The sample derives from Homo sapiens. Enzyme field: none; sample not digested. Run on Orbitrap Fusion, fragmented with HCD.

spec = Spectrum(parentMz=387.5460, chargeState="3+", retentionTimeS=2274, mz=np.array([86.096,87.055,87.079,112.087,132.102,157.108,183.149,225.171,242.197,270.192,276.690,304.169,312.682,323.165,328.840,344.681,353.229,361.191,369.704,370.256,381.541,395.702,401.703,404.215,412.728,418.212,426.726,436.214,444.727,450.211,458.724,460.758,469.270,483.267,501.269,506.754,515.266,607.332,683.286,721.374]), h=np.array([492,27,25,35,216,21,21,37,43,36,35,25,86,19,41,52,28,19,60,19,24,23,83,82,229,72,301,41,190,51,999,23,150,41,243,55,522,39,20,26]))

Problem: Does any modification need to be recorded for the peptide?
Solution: Yes, it bears oxidation on M3.

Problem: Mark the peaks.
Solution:
132.102,y1 +L
270.192,b2 +RL
344.681,b5^2 +M(+15.99)RD
401.703,b6^2 +N
458.724,b7^2 +N
515.266,b8^2 +L
353.229,b3-CH4SO
450.211,b7-NH3^2
506.754,b8-NH3^2
242.197,a2
381.541,parent-H2O^3
86.096,imm. L/I
87.055,imm. N
112.087,imm. R-NH3

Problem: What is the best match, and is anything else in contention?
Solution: RLM(+15.99)RDNNLL
Estimated confidence: 0.99

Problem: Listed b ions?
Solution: b2, b5, b6, b7 and b8.

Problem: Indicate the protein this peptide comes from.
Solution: E3 ubiquitin-protein ligase RLIM (RLIM, Q9NVW2), residues 45 to 53.